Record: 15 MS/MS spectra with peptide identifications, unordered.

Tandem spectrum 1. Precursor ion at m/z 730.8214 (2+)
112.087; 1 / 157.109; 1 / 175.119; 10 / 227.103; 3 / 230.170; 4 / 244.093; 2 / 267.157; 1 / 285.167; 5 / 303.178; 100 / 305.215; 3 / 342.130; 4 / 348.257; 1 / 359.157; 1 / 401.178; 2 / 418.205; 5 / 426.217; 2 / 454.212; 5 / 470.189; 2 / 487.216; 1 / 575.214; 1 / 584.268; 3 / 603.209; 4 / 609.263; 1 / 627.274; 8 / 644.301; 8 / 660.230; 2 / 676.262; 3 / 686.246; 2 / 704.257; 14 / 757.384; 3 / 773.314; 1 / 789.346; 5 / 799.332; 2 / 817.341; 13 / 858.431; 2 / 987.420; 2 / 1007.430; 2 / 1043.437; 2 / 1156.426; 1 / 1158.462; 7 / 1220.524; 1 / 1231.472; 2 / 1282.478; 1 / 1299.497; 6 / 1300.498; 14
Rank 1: [+304.2071]-C[+45.9877]C[+45.9877]TLPEDQR 0.90
What each peak is: 112.087 -> Imm-R-NH3, 157.109 -> y1-H2O, 175.119 -> y1, 227.103 -> internal-PE, 244.093 -> internal-DQ, 285.167 -> y2-H2O, 303.178 -> y2, 305.215 -> intact tag, 342.130 -> internal-PED, 401.178 -> y3-NH3, 418.205 -> y3, 426.217 -> a1, 454.212 -> b1, 470.189 -> internal-PEDQ, 575.214 -> a2, 603.209 -> b2, 627.274 -> y5-NH3, 644.301 -> y5, 676.262 -> a3, 686.246 -> b3-H2O, 704.257 -> b3, 757.384 -> y6, 789.346 -> a4, 799.332 -> b4-H2O, 817.341 -> b4, 858.431 -> y7, 1007.430 -> y8, 1043.437 -> b6, 1158.462 -> b7

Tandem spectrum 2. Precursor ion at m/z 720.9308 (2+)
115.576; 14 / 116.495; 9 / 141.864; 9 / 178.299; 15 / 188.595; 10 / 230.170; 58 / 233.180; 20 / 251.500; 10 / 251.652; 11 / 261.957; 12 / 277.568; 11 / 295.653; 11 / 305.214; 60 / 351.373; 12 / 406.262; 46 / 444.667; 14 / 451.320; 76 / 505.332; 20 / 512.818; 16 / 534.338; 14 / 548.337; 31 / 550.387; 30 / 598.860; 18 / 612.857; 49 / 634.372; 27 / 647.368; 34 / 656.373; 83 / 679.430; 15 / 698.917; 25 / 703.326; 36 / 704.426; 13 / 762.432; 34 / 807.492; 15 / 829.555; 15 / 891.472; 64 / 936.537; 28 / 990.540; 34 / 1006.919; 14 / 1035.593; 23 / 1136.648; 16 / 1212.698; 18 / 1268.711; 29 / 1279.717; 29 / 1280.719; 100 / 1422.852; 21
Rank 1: (+304.21)-TVEQEVK(+304.21) 0.99
Modifications: a TMTpro tag on the N-terminus and a TMTpro tag on K7 | Intensity explained: 38%
What each peak is: 305.214 -> intact tag, 406.262 -> b1, 451.320 -> y1, 505.332 -> b2, 550.387 -> y2, 634.372 -> b3, 679.430 -> y3, 762.432 -> b4, 807.492 -> y4, 891.472 -> b5, 936.537 -> y5, 990.540 -> b6, 1035.593 -> y6

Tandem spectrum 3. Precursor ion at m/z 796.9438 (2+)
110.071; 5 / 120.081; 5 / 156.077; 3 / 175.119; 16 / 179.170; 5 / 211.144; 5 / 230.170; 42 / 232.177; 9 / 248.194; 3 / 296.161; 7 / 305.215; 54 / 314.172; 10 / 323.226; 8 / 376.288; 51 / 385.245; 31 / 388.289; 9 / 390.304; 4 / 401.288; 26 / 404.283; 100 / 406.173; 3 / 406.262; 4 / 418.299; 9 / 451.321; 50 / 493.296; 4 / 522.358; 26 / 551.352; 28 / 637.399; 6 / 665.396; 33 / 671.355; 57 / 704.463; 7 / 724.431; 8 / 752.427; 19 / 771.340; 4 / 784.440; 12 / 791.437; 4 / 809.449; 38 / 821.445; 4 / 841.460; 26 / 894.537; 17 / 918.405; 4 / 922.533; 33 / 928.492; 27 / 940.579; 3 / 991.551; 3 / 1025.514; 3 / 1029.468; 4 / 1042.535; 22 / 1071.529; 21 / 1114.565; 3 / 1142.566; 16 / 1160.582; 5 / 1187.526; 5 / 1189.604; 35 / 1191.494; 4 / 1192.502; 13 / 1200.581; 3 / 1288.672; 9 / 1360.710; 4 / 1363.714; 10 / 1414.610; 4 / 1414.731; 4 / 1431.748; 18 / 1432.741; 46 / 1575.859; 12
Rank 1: [+304.2071]-VFNSGIC[+45.9877]AK[+304.2071] 0.90
What each peak is: 120.081 -> Imm-F, 305.215 -> intact tag, 376.288 -> a1, 404.283 -> b1, 406.173 -> internal-FNSG, 451.321 -> y1, 522.358 -> y2, 551.352 -> b2, 637.399 -> a3, 665.396 -> b3, 671.355 -> y3, 724.431 -> a4, 752.427 -> b4, 784.440 -> y4, 791.437 -> b5-H2O, 809.449 -> b5, 841.460 -> y5, 894.537 -> a6, 922.533 -> b6, 928.492 -> y6, 1025.514 -> y7-NH3, 1042.535 -> y7, 1071.529 -> b7, 1114.565 -> a8, 1142.566 -> b8, 1189.604 -> y8

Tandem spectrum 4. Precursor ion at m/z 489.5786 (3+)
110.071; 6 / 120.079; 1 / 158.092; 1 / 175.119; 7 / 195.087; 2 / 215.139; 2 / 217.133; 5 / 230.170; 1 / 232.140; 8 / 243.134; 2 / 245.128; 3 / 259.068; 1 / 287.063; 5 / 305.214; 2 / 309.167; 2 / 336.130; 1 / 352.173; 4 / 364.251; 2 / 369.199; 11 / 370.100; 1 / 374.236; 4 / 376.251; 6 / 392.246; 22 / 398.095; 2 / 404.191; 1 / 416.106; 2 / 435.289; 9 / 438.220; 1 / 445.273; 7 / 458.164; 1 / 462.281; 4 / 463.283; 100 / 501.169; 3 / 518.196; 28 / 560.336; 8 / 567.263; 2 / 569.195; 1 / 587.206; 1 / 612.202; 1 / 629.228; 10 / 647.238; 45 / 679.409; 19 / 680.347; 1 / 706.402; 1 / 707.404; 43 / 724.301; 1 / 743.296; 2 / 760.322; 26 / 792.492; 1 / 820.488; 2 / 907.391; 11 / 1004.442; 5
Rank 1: [+304.2071]-SAPFIEC[+45.9877]HGR 0.90
What each peak is: 110.071 -> Imm-H, 120.079 -> Imm-F, 158.092 -> y1-NH3, 175.119 -> y1, 195.087 -> internal-HG, 215.139 -> internal-IE-CO, 217.133 -> internal-PF-CO, 232.140 -> y2, 243.134 -> internal-IE, 245.128 -> internal-PF, 259.068 -> internal-C[+45.9877]H-CO, 287.063 -> internal-C[+45.9877]H, 305.214 -> intact tag, 352.173 -> y3-NH3, 364.251 -> a1, 369.199 -> y3, 392.246 -> b1, 398.095 -> internal-EC[+45.9877]H-H2O, 416.106 -> internal-EC[+45.9877]H, 435.289 -> a2, 445.273 -> b2-H2O, 463.283 -> b2, 501.169 -> y4-NH3, 518.196 -> y4, 560.336 -> b3, 629.228 -> y5-H2O, 647.238 -> y5, 679.409 -> a4, 707.404 -> b4, 743.296 -> y6-NH3, 760.322 -> y6, 792.492 -> a5, 820.488 -> b5, 907.391 -> y7, 1004.442 -> y8

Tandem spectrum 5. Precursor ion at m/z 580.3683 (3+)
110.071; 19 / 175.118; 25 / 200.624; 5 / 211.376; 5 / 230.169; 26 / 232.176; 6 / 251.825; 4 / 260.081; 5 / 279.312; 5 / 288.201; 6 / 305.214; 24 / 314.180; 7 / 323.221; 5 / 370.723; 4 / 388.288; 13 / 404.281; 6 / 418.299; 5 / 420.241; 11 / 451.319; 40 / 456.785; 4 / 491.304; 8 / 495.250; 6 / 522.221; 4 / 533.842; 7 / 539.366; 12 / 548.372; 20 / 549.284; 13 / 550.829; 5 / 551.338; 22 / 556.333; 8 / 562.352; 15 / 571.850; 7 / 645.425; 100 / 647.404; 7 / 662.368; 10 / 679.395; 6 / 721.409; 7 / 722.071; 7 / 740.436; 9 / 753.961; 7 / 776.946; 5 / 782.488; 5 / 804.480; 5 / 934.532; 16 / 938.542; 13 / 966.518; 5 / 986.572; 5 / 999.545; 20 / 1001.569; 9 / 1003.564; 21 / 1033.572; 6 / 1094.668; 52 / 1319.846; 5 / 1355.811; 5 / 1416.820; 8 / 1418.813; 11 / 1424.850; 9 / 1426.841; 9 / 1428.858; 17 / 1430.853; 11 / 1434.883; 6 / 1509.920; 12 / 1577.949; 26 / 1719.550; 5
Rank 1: (+304.21)-DELK(+304.21)PPK(+304.21) 0.99
Modifications: a TMTpro tag on the N-terminus, a TMTpro tag on K4 and a TMTpro tag on K7 | Intensity explained: 36%
What each peak is: 305.214 -> intact tag, 420.241 -> b1, 451.319 -> y1, 539.366 -> y4++, 548.372 -> y2, 549.284 -> b2, 645.425 -> y3, 662.368 -> b3, 1094.668 -> b4, 1319.846 -> y6

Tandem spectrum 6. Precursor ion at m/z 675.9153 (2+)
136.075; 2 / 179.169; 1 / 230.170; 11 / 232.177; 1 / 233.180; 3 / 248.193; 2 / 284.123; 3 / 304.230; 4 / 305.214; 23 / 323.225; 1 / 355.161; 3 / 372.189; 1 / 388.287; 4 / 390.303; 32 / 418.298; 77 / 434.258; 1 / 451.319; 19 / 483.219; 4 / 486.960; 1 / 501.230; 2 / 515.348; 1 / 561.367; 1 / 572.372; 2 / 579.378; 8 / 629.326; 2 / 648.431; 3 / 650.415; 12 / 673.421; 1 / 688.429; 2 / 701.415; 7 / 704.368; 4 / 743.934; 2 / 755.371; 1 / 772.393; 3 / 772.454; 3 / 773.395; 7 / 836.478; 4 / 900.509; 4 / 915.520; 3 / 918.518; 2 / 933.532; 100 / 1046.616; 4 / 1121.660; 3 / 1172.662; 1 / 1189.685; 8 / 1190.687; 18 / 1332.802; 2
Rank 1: (+304.21)-LPGEAQK(+304.21) 0.99
Modifications: a TMTpro tag on the N-terminus and a TMTpro tag on K7 | Intensity explained: 76%
What each peak is: 284.123 -> internal-PGE, 305.214 -> intact tag, 355.161 -> internal-PGEA, 390.303 -> a1, 418.298 -> b1, 451.319 -> y1, 483.219 -> internal-PGEAQ, 515.348 -> b2, 561.367 -> y2-H2O, 572.372 -> b3, 579.378 -> y2, 650.415 -> y3, 673.421 -> a4, 701.415 -> b4, 772.454 -> b5, 836.478 -> y5, 900.509 -> b6, 915.520 -> y6-H2O, 933.532 -> y6

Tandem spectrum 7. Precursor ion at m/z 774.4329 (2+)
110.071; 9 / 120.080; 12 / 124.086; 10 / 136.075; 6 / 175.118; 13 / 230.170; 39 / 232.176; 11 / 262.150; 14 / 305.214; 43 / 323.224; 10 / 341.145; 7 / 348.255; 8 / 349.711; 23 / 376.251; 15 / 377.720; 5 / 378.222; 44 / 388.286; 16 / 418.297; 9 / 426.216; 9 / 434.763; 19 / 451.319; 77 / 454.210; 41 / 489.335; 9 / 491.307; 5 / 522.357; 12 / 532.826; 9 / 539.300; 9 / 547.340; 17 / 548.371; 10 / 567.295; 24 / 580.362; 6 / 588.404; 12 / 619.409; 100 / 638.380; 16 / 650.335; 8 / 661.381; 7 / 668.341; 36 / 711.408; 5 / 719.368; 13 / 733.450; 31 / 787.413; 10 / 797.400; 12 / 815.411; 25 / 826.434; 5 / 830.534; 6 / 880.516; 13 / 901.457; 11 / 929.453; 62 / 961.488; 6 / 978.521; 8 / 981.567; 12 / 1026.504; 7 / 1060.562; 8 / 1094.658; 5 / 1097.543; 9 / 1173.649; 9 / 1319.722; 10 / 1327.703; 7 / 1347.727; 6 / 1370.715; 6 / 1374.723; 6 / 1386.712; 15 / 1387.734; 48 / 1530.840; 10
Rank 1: [+304.2071]-C[+45.9877]LTFNPAK[+304.2071] 0.90
What each peak is: 120.080 -> Imm-F, 305.214 -> intact tag, 426.216 -> a1, 451.319 -> y1, 454.210 -> b1, 522.357 -> y2, 539.300 -> a2, 567.295 -> b2, 619.409 -> y3, 650.335 -> b3-H2O, 668.341 -> b3, 733.450 -> y4, 787.413 -> a4, 797.400 -> b4-H2O, 815.411 -> b4, 880.516 -> y5, 901.457 -> a5, 929.453 -> b5, 981.567 -> y6, 1026.504 -> b6, 1094.658 -> y7, 1097.543 -> b7

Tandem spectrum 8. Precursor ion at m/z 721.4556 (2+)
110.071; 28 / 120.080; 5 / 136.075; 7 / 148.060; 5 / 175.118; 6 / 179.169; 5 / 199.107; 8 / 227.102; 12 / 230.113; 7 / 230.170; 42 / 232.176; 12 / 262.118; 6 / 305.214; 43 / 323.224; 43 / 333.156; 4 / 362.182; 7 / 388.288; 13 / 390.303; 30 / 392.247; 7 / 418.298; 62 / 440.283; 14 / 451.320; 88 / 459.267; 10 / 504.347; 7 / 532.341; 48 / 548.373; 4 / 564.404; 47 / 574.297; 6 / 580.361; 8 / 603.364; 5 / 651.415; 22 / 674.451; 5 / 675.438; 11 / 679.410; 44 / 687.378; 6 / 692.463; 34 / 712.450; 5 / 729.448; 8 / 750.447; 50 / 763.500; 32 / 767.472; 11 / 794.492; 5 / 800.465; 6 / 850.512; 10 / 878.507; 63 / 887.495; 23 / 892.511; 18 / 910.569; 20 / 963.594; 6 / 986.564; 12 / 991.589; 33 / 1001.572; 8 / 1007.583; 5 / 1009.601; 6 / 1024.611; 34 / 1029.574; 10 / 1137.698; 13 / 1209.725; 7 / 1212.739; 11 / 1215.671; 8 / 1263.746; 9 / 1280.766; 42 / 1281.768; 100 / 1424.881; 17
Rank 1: (+304.21)-LNFAQLK(+304.21) 0.99
Modifications: a TMTpro tag on the N-terminus and a TMTpro tag on K7 | Intensity explained: 56%
What each peak is: 120.080 -> Imm-F, 262.118 -> internal-NF, 305.214 -> intact tag, 333.156 -> internal-NFA, 390.303 -> a1, 418.298 -> b1, 451.320 -> y1, 504.347 -> a2, 532.341 -> b2, 564.404 -> y2, 651.415 -> a3, 674.451 -> y3-H2O, 675.438 -> y3-NH3, 679.410 -> b3, 692.463 -> y3, 712.450 -> precursor-H2O++, 750.447 -> b4, 763.500 -> y4, 850.512 -> a5, 878.507 -> b5, 910.569 -> y5, 963.594 -> a6, 991.589 -> b6, 1007.583 -> y6-NH3, 1024.611 -> y6

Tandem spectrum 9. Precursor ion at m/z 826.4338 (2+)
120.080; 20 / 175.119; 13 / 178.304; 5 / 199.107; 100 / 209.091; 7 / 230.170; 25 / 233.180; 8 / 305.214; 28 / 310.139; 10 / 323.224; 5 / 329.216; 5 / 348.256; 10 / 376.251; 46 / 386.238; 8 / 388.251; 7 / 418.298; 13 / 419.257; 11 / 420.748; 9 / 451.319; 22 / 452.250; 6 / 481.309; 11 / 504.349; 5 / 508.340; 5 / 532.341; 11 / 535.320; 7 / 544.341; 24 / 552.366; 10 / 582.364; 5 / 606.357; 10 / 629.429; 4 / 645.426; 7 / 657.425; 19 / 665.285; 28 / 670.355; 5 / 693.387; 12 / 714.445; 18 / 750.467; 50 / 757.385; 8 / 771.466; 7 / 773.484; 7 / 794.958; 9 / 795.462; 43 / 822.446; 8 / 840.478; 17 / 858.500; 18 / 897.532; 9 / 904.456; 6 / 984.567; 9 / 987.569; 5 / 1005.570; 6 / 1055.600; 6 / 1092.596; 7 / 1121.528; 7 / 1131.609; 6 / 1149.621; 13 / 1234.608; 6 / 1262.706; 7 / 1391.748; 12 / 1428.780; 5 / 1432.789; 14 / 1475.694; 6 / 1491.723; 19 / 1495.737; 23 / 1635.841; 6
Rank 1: [+304.2071]-NLLQVDQNC[+45.9877]VR 0.90
What each peak is: 175.119 -> y1, 305.214 -> intact tag, 419.257 -> b1, 504.349 -> a2, 532.341 -> b2, 645.426 -> b3, 665.285 -> y5, 773.484 -> b4

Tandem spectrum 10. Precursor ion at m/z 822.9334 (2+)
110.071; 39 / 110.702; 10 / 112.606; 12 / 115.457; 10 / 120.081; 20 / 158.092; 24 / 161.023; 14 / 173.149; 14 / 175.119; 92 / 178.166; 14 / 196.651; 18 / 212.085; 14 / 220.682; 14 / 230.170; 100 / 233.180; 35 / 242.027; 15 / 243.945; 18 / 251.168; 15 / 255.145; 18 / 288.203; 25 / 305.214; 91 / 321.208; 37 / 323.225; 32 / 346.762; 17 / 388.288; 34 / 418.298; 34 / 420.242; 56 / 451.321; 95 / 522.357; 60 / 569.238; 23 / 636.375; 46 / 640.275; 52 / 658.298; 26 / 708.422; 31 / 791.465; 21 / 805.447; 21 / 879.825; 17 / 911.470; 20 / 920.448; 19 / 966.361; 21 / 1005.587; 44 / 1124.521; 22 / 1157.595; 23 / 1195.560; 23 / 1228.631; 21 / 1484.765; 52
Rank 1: [+304.2071]-DC[+45.9877]APSLGEAK[+304.2071] 0.90
What each peak is: 305.214 -> intact tag, 420.242 -> b1, 451.321 -> y1, 522.357 -> y2, 569.238 -> b2, 640.275 -> b3, 708.422 -> y4, 1005.587 -> y7

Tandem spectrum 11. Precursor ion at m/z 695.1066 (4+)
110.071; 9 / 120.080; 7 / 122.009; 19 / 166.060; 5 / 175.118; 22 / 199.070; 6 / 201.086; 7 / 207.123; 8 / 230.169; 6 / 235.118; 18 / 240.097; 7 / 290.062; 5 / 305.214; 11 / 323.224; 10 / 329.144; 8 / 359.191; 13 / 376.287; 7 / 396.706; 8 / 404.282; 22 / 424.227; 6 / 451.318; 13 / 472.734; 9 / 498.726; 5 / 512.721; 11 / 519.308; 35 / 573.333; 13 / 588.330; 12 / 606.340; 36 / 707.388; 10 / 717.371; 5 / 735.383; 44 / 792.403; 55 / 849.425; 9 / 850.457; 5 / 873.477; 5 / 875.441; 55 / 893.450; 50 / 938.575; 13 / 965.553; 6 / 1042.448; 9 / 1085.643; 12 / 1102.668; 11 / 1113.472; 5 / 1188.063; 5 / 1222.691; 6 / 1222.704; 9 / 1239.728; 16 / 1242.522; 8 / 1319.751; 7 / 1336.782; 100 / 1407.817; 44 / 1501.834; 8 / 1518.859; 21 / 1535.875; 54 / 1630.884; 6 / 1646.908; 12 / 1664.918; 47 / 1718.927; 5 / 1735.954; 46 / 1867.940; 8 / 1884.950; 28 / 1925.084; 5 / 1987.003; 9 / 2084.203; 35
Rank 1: [+304.2071]-VDSEGTC[+45.9877]AEQAPHFLLRPTSIR 0.90
What each peak is: 110.071 -> Imm-H, 120.080 -> Imm-F, 175.118 -> y1, 201.086 -> internal-AE, 207.123 -> internal-PH-CO, 235.118 -> internal-PH, 305.214 -> intact tag, 329.144 -> internal-AEQ, 376.287 -> a1, 404.282 -> b1, 519.308 -> b2, 573.333 -> y5, 588.330 -> b3-H2O, 606.340 -> b3, 707.388 -> a4, 717.371 -> b4-H2O, 735.383 -> b4, 792.403 -> b5, 875.441 -> b6-H2O, 893.450 -> b6, 938.575 -> y8-NH3, 1042.448 -> b7, 1085.643 -> y9-NH3, 1102.668 -> y9, 1222.704 -> y10-NH3, 1239.728 -> y10, 1242.522 -> b9, 1319.751 -> y11-NH3, 1336.782 -> y11, 1407.817 -> y12, 1518.859 -> y13-NH3, 1535.875 -> y13, 1646.908 -> y14-H2O, 1664.918 -> y14, 1718.927 -> y15-NH3, 1735.954 -> y15, 1867.940 -> y16-NH3, 1884.950 -> y16

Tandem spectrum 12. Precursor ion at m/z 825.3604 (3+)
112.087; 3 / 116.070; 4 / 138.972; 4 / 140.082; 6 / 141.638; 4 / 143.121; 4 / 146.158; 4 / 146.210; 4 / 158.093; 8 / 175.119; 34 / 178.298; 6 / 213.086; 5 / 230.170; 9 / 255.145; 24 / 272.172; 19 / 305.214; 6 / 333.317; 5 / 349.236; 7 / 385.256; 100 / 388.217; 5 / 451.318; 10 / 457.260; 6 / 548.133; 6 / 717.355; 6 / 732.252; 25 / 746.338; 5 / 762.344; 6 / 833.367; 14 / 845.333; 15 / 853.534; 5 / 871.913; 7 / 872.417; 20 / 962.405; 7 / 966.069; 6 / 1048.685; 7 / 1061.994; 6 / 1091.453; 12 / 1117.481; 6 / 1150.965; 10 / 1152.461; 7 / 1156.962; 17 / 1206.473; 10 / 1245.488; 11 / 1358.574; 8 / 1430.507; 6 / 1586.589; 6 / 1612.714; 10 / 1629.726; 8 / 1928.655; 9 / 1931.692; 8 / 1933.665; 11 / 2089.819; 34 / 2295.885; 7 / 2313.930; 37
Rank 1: [+304.2071]-C[+45.9877]C[+45.9877]ELPGLRDEESC[+45.9877]PDLPR 0.90
What each peak is: 112.087 -> Imm-R-NH3, 158.093 -> y1-NH3, 175.119 -> y1, 213.086 -> internal-PD, 255.145 -> y2-NH3, 272.172 -> y2, 305.214 -> intact tag, 385.256 -> y3, 732.252 -> b3, 746.338 -> y6, 833.367 -> y7, 845.333 -> b4, 871.913 -> y15++, 962.405 -> y8, 1091.453 -> y9, 1206.473 -> y10, 1612.714 -> y14-NH3, 1629.726 -> y14, 2089.819 -> b15

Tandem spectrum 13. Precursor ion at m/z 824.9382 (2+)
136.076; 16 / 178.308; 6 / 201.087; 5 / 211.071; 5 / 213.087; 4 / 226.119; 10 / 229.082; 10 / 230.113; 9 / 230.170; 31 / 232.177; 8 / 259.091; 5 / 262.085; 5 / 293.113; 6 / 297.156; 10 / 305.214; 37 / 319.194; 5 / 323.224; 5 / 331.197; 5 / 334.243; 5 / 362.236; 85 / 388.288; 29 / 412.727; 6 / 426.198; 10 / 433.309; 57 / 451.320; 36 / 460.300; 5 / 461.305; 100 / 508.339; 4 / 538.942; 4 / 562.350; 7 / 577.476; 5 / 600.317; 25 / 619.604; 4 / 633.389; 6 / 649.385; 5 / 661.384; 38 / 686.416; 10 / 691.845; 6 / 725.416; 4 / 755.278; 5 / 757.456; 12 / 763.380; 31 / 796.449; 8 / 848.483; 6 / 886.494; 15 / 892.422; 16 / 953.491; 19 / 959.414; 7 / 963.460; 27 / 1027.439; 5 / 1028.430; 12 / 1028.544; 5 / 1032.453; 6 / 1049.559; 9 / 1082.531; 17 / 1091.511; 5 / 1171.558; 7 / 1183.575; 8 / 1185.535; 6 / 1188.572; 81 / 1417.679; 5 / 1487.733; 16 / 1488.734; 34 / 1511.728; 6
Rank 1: [+304.2071]-GVPQAEYC[+45.9877]K[+304.2071] 0.90
What each peak is: 136.076 -> Imm-Y, 201.087 -> internal-AE, 226.119 -> internal-PQ, 293.113 -> internal-EY, 297.156 -> internal-PQA, 305.214 -> intact tag, 334.243 -> a1, 362.236 -> b1, 426.198 -> internal-PQAE, 433.309 -> a2, 451.320 -> y1, 461.305 -> b2, 600.317 -> y2, 686.416 -> b4, 757.456 -> b5, 763.380 -> y3, 886.494 -> b6, 892.422 -> y4, 963.460 -> y5, 1049.559 -> b7, 1091.511 -> y6, 1188.572 -> y7

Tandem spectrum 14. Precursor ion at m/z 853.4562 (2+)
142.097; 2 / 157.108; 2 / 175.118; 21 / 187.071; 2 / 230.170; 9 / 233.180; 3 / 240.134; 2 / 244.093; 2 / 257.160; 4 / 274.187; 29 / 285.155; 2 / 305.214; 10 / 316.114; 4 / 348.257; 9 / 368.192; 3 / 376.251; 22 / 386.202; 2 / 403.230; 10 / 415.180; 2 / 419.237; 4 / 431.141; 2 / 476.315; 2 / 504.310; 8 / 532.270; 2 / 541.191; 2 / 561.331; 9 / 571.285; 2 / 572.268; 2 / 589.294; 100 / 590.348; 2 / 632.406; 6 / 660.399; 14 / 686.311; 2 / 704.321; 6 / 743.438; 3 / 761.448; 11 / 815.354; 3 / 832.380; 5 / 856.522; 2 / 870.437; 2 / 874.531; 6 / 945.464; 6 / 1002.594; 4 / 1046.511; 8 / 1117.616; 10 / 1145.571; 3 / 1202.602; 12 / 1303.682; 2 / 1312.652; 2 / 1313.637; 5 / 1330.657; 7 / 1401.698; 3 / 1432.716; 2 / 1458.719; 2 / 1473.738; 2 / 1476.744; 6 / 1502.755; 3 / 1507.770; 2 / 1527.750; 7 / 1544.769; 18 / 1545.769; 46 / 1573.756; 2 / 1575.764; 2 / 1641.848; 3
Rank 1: (+304.21)-AQGVTLQDGEEVR 0.99
Modifications: a TMTpro tag on the N-terminus | Intensity explained: 75%
What each peak is: 157.108 -> y1-H2O, 175.118 -> y1, 187.071 -> internal-GE, 244.093 -> internal-QD, 257.160 -> y2-NH3, 274.187 -> y2, 285.155 -> internal-QGV, 305.214 -> intact tag, 316.114 -> internal-GEE, 348.257 -> a1, 376.251 -> b1, 386.202 -> y3-NH3, 403.230 -> y3, 415.180 -> internal-GEEV, 431.141 -> internal-DGEE, 476.315 -> a2, 504.310 -> b2, 532.270 -> y4, 561.331 -> b3, 571.285 -> y5-H2O, 572.268 -> y5-NH3, 589.294 -> y5, 632.406 -> a4, 660.399 -> b4, 686.311 -> y6-H2O, 704.321 -> y6, 743.438 -> b5-H2O, 761.448 -> b5, 815.354 -> y7-NH3, 832.380 -> y7, 856.522 -> b6-H2O, 874.531 -> b6, 945.464 -> y8, 1002.594 -> b7, 1046.511 -> y9, 1117.616 -> b8, 1145.571 -> y10, 1202.602 -> y11, 1303.682 -> b10, 1312.652 -> y12-H2O, 1313.637 -> y12-NH3, 1330.657 -> y12, 1432.716 -> b11

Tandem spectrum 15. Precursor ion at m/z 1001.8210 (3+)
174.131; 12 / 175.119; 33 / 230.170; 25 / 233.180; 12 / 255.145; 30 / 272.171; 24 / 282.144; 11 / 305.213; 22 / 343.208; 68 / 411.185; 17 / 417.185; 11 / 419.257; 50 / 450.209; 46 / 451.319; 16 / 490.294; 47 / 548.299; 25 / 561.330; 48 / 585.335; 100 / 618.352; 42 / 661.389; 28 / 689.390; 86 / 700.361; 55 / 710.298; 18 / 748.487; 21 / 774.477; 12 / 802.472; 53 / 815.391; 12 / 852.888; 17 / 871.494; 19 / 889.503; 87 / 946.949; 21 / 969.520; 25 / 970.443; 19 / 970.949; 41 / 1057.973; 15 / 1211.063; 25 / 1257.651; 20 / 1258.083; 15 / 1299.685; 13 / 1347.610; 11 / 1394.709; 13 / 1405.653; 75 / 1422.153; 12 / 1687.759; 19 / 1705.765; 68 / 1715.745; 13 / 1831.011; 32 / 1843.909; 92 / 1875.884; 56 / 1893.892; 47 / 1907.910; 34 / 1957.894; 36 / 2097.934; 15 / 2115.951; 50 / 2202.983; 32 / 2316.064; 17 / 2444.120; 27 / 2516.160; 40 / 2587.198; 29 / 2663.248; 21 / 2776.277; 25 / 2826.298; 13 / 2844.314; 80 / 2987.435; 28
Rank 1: [+304.2071]-NAAGAISPPSEPSDAITC[+45.9877]RDDLEAPR 0.90
What each peak is: 175.119 -> y1, 255.145 -> y2-NH3, 272.171 -> y2, 282.144 -> internal-SPP, 305.213 -> intact tag, 343.208 -> y3, 411.185 -> internal-PPSE, 419.257 -> b1, 490.294 -> b2, 561.330 -> b3, 585.335 -> y5, 618.352 -> b4, 689.390 -> b5, 700.361 -> y6, 774.477 -> a6, 802.472 -> b6, 815.391 -> y7, 852.888 -> y15++, 871.494 -> b7-H2O, 889.503 -> b7, 1057.973 -> y19++, 1258.083 -> b22-NH3++, 1299.685 -> b11, 1405.653 -> y12, 2097.934 -> y19-NH3

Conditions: Biological source: Mus musculus. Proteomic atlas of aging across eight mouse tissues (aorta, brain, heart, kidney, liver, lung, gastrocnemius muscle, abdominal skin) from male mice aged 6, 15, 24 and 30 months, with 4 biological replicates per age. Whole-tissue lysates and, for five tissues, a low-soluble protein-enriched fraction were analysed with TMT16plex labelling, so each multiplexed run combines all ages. Proteins were digested with trypsin. Acquisition was done on Orbitrap Fusion Lumos.